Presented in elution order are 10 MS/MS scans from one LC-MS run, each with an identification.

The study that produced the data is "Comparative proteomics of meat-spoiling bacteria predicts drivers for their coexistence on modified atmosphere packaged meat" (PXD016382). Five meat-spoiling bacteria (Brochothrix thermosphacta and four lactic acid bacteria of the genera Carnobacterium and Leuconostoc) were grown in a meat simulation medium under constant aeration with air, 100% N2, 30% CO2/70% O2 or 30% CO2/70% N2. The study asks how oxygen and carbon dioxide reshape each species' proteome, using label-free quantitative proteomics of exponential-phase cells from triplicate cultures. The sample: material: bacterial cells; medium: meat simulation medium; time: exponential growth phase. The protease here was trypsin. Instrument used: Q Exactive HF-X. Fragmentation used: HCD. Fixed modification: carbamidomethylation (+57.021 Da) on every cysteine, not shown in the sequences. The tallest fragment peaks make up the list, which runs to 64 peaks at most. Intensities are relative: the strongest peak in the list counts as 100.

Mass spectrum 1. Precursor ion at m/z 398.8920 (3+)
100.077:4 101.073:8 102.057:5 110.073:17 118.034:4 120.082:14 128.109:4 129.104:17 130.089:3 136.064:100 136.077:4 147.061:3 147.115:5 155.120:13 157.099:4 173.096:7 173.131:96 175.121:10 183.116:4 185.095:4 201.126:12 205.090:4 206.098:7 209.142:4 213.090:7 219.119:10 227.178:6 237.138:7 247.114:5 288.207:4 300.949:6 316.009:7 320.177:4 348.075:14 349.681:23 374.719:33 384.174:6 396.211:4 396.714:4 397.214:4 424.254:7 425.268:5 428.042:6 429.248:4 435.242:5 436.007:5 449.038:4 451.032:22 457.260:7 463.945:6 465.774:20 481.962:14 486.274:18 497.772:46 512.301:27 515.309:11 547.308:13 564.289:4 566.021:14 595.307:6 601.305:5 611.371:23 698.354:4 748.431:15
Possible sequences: {"TVM(ox)VHVSHLR": 0.99}
PTMs: oxidation on M3
Formula: C51H87N17O14S
Precursor error: +16.9 ppm
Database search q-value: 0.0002
Stretches of unproven order: none
Marked peaks: 110.073 (imm. H), 173.131 (a2), 175.121 (y1), 183.116 (b2-H2O), 201.126 (b2), 288.207 (y2), 374.719 (y6++), 384.174 (internal M(ox)VH), 424.254 (y7++), 425.268 (y3), 465.774 (y8-CH4SO++), 497.772 (y8++), 512.301 (y4), 515.309 (y9-CH4SO++), 547.308 (y9++), 611.371 (y5), 748.431 (y6)

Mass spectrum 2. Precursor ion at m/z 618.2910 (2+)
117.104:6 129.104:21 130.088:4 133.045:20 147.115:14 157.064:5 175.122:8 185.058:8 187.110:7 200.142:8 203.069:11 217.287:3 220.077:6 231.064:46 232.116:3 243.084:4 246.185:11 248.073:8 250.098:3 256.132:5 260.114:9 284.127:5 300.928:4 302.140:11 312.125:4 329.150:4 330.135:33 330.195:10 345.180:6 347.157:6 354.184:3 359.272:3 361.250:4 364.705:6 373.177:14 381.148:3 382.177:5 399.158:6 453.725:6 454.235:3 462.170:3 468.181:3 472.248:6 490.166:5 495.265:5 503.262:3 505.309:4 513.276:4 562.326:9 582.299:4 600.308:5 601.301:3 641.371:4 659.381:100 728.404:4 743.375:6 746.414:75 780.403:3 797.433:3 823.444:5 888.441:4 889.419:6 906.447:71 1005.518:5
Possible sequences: {"DDVCSPGGSTIK": 0.99}
PTMs: only the fixed ones
Formula: C49H82N14O21S
Precursor error: +14.1 ppm
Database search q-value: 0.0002
Stretches of unproven order: G8-S9, T10-I11
Marked peaks: 129.104 (y1-H2O), 130.088 (y1-NH3), 133.045 (imm. C(cam)), 147.115 (y1), 203.069 (a2), 220.077 (internal CS-CO), 231.064 (b2), 248.073 (internal CS), 302.140 (a3), 312.125 (b3-H2O), 330.135 (b3), 330.195 (y7++), 361.250 (y3), 364.705 (y8-H2O++), 453.725 (y9++), 462.170 (a4), 490.166 (b4), 503.262 (y10++), 505.309 (y5), 513.276 (internal PGGSTI), 562.326 (y6), 641.371 (y7-H2O), 659.381 (y7), 728.404 (y8-H2O), 746.414 (y8), 888.441 (y9-H2O), 889.419 (y9-NH3), 906.447 (y9), 1005.518 (y10)

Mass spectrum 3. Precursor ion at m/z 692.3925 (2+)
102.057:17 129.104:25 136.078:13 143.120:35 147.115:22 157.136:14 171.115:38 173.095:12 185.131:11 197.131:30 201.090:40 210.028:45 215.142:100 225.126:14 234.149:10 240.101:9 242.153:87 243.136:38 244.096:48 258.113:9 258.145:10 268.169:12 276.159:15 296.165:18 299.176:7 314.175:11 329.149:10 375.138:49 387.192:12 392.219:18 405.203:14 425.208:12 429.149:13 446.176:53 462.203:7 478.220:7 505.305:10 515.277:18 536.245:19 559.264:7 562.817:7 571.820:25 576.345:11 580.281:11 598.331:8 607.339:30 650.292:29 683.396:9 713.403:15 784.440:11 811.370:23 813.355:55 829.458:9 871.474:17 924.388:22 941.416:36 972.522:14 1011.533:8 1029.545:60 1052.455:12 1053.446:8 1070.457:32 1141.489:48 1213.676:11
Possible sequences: {"GIALGTSAHAIGTSK": 0.99}
PTMs: none
Formula: C59H102N18O20
Precursor error: +13.5 ppm
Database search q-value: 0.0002
Stretches of unproven order: G1-I2, G12-T13
Marked peaks: 129.104 (y1-H2O), 143.120 (a2), 147.115 (y1), 171.115 (b2), 234.149 (y2), 242.153 (b3), 392.219 (y4), 505.305 (y5), 515.277 (y11++), 562.817 (y12-H2O++), 571.820 (y12++), 576.345 (y6), 598.331 (y13-H2O++), 607.339 (y13++), 713.403 (y7), 784.440 (y8), 871.474 (y9), 972.522 (y10), 1011.533 (y11-H2O), 1029.545 (y11), 1213.676 (y13)
Probable second peptide in the scan: ELAEQYNMEEK (2+), giving 243.136 (b2), 276.159 (y2), 314.175 (b3), 405.203 (y3), 536.245 (y4), 650.292 (y5), 813.355 (y6), 941.416 (y7), 1070.457 (y8)

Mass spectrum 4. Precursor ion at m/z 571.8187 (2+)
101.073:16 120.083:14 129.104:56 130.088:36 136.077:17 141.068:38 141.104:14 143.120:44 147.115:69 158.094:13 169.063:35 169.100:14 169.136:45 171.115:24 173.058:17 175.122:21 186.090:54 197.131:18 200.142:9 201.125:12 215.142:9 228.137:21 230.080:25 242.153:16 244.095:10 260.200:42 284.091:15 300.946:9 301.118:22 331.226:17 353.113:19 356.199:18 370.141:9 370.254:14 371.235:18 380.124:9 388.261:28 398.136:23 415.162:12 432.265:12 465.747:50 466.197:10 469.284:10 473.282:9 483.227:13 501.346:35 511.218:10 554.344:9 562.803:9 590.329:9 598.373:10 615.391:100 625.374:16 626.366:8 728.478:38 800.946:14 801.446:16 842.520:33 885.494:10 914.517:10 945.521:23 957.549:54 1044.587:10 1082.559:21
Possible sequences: {"ANDNINLQLK": 0.99}
PTMs: none
Formula: C48H83N15O17
Precursor error: +12.0 ppm
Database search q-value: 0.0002
Stretches of unproven order: A1-N2
Marked peaks: 101.073 (imm. Q), 129.104 (y1-H2O), 130.088 (y1-NH3), 147.115 (y1), 158.094 (a2), 169.063 (b2-NH3), 186.090 (b2), 200.142 (internal NI-CO), 228.137 (internal NI), 230.080 (internal ND), 242.153 (internal LQ), 260.200 (y2), 284.091 (b3-NH3), 301.118 (b3), 356.199 (internal NLQ), 371.235 (y3-NH3), 388.261 (y3), 398.136 (b4-NH3), 415.162 (b4), 469.284 (internal INLQ), 501.346 (y4), 511.218 (b5-NH3), 615.391 (y5), 728.478 (y6), 842.520 (y7), 957.549 (y8)

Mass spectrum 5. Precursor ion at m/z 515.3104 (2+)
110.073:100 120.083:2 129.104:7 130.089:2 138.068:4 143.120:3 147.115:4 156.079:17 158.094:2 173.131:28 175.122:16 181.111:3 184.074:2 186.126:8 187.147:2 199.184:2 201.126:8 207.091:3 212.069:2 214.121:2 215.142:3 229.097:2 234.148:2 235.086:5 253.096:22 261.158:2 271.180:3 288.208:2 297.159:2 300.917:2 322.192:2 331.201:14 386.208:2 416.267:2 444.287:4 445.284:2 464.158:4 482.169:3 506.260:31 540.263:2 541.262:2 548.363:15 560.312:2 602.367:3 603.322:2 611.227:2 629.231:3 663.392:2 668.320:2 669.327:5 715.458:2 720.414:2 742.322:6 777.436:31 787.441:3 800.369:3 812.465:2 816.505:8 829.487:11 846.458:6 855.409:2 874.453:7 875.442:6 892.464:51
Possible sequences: {"SLGNTILPSK": 0.90}
PTMs: none
Formula: C45H80N12O15
Precursor error: +19.1 ppm
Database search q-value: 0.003
Stretches of unproven order: S1-L2, G3-I6
Marked peaks: 129.104 (y1-H2O), 130.089 (y1-NH3), 147.115 (y1), 173.131 (a2), 201.126 (b2), 234.148 (y2), 331.201 (y3), 444.287 (y4), 812.465 (y8-NH3), 829.487 (y8)

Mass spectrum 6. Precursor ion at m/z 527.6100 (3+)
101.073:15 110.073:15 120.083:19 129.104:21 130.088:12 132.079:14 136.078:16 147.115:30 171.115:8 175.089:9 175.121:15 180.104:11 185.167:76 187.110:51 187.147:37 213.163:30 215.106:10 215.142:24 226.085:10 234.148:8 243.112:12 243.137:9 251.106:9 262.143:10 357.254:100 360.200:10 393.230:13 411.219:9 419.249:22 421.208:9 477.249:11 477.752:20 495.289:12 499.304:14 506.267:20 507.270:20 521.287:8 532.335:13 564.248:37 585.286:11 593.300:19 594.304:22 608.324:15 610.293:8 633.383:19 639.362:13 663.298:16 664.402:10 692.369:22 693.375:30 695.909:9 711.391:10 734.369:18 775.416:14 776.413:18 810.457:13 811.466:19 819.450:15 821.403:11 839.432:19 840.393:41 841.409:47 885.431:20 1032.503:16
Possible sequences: {"LGIQHFGGYSQFAR": 0.90}
PTMs: none
Formula: C73H105N21O19
Precursor error: +11.8 ppm
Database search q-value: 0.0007
Stretches of unproven order: I3-Q4, G7-Y9, F12-A13
Marked peaks: 101.073 (imm. Q), 110.073 (imm. H), 120.083 (imm. F), 136.078 (imm. Y), 171.115 (b2), 175.121 (y1), 393.230 (y3), 521.287 (y4), 585.286 (y10++), 608.324 (y5), 734.369 (y13++), 885.431 (y8), 1032.503 (y9)
Probable second peptide in the scan: VLM(ox)VSPFDK (2+), giving 147.115 (y1), 213.163 (b2), 262.143 (y2), 360.200 (b3), 506.267 (y4), 593.300 (y5), 692.369 (y6)

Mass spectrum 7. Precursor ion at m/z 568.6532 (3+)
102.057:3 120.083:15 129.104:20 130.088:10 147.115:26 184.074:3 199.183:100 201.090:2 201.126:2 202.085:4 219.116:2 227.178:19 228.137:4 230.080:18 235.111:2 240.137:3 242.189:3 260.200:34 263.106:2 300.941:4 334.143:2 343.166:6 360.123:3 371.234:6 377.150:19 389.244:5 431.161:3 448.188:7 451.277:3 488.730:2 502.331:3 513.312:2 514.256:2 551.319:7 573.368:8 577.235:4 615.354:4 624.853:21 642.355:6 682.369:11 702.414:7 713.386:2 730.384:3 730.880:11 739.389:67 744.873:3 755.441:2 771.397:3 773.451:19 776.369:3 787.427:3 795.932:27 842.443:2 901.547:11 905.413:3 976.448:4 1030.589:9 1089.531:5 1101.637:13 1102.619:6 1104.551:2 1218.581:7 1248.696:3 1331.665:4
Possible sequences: {"IINDFAEKAEALEIK": 0.99}
PTMs: none
Formula: C77H126N18O25
Precursor error: +13.8 ppm
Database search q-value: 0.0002
Stretches of unproven order: none
Marked peaks: 102.057 (imm. E), 120.083 (imm. F), 129.104 (y1-H2O), 130.088 (y1-NH3), 147.115 (y1), 199.183 (a2), 201.090 (internal AE), 202.085 (internal ND-CO), 219.116 (internal FA), 227.178 (b2), 228.137 (internal IN), 230.080 (internal ND), 235.111 (internal DF-CO), 242.189 (y2-H2O), 260.200 (y2), 263.106 (internal DF), 334.143 (internal DFA), 343.166 (internal IND), 371.234 (y3-H2O), 377.150 (internal NDF), 389.244 (y3), 448.188 (internal NDFA), 451.277 (y8++), 502.331 (y4), 551.319 (y10++), 573.368 (y5), 624.853 (y11++), 682.369 (y12++), 702.414 (y6), 730.384 (y13-H2O++), 730.880 (y13-NH3++), 739.389 (y13++), 755.441 (y7-H2O), 773.451 (y7), 795.932 (y14++), 901.547 (y8), 1030.589 (y9), 1101.637 (y10), 1248.696 (y11)

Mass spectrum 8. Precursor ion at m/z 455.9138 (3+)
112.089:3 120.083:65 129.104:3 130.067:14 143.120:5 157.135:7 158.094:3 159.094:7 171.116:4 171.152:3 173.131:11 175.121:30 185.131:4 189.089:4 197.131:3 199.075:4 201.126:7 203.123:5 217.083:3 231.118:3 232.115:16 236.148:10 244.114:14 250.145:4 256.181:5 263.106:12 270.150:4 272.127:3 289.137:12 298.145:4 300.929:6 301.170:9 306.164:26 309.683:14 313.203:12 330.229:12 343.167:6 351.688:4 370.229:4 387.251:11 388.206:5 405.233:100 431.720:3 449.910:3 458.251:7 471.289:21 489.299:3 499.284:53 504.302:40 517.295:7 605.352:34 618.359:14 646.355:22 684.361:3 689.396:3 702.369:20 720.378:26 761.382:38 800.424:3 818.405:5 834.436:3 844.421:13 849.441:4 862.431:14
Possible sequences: {"RVGWFDTVVMR": 0.99}
PTMs: none
Formula: C62H96N18O15S
Precursor error: +12.6 ppm
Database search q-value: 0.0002
Stretches of unproven order: R1-V2
Marked peaks: 112.089 (imm. R-NH3), 120.083 (imm. F), 158.094 (y1-NH3), 159.094 (imm. W), 173.131 (internal TV-CO), 175.121 (y1), 189.089 (internal DT-CO), 199.075 (internal DT-H2O), 201.126 (internal TV), 203.123 (y3++), 217.083 (internal DT), 231.118 (internal VM), 250.145 (b4++), 256.181 (b2), 263.106 (internal FD), 289.137 (y2-NH3), 306.164 (y2), 313.203 (b3), 351.688 (y6-H2O++), 388.206 (y3-NH3), 405.233 (y3), 431.720 (b7++), 449.910 (prec-H2O+++), 471.289 (a4), 499.284 (b4), 504.302 (y4), 605.352 (y5), 618.359 (a5), 646.355 (b5), 702.369 (y6-H2O), 720.378 (y6), 761.382 (b6), 834.436 (a7), 844.421 (b7-H2O), 849.441 (y7-H2O), 862.431 (b7)

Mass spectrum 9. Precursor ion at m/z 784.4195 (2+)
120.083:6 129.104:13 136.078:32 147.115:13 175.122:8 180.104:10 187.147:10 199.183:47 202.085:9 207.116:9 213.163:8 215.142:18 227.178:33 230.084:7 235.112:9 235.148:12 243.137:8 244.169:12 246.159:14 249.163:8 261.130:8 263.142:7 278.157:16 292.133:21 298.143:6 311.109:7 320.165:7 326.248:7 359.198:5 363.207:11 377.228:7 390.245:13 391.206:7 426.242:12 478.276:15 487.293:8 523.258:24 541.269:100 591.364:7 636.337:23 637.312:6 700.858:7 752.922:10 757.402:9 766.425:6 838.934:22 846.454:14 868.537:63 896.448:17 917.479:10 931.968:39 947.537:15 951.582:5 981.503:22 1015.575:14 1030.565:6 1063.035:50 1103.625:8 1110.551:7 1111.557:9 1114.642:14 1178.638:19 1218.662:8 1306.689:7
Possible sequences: {"TLIEYMTENNVLK": 0.90}
PTMs: none
Formula: C69H114N16O23S
Precursor error: +17.9 ppm
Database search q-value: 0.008
Stretches of unproven order: T1-L2, I3-E4, Y5-L12
Marked peaks: 136.078 (imm. Y), 147.115 (y1), 187.147 (a2), 215.142 (b2), 1111.557 (y9)

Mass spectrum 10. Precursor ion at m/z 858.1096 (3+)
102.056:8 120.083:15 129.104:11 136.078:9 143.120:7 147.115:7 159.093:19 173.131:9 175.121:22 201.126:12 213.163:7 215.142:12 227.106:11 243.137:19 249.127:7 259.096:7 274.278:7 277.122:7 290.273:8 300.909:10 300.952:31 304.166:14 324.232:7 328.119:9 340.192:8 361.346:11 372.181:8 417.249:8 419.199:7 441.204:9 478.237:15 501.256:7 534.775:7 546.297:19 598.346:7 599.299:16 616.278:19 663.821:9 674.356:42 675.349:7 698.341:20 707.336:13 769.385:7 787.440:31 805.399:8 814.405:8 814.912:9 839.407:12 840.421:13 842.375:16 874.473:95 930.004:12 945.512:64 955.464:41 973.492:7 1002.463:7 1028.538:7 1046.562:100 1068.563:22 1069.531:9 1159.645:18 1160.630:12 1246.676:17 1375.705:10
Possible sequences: {"WGKEDPEILEESLTASLQEIER": 0.99}
PTMs: none
Formula: C112H178N28O41
Precursor error: +14.2 ppm
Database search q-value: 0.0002
Stretches of unproven order: W1-E4, P6-E7
Marked peaks: 102.056 (imm. E), 159.093 (imm. W), 173.131 (internal SL-CO), 175.121 (y1), 201.126 (internal SL), 215.142 (internal LT), 227.106 (internal PE), 243.137 (internal EI), 259.096 (internal EE), 304.166 (y2), 340.192 (internal PEI), 372.181 (internal LEE), 417.249 (y3), 478.237 (b8++), 501.256 (b4), 534.775 (b9++), 546.297 (y4), 599.299 (b10++), 616.278 (b5), 663.821 (b11++), 674.356 (y5), 698.341 (b12-H2O++), 707.336 (b12++), 787.440 (y6), 805.399 (b14-H2O++), 814.405 (b14++), 814.912 (b14++ isotope), 842.375 (b7), 874.473 (y7), 945.512 (y8), 955.464 (b8), 1028.538 (y9-H2O), 1046.562 (y9), 1069.531 (b19-H2O++), 1159.645 (y10), 1246.676 (y11), 1375.705 (y12)